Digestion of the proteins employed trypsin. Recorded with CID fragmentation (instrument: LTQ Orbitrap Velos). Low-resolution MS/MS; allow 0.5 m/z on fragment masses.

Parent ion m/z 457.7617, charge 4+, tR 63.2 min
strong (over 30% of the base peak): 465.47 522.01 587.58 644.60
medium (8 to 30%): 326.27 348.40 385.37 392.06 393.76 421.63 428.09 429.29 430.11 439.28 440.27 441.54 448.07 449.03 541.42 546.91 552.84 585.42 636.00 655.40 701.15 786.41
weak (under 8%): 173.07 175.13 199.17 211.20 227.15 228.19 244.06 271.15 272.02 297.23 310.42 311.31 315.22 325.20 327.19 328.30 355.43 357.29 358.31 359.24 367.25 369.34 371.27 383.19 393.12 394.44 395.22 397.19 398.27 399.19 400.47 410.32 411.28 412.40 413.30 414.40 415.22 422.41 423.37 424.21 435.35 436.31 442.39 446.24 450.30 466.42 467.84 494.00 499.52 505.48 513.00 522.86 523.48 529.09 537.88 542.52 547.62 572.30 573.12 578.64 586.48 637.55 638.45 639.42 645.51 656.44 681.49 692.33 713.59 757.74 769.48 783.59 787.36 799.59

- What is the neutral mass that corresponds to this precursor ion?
  Using (m/z − 1.00728) × 4, the mass is 1827.018 Da.

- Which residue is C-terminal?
  Lysine [K].

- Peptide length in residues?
  Number of residues: 17.

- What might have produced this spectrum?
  {"TAAAILNMLSEKPEVLK": "99%"}

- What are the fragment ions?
  y9^2+ 522.01; y11^2+ 644.60; y8^2+ 465.47; y10^2+ 587.58; y11^3+ 430.11; b7 655.40; b8 786.41; y15^3+ 552.84; b8^2+ 393.76; y12^2+ 701.15; y5 585.42; y10^3+ 392.06; y9^3+ or y6-18^2+ 348.40; b6 541.42; b8 M+1 787.36; b7 M+1 656.44; b4 315.22; b2 173.07; b6 M+1 542.52; y5 M+1 586.48

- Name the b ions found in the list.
  b2, b4, b6, b7 and b8.

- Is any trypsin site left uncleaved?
  No, none.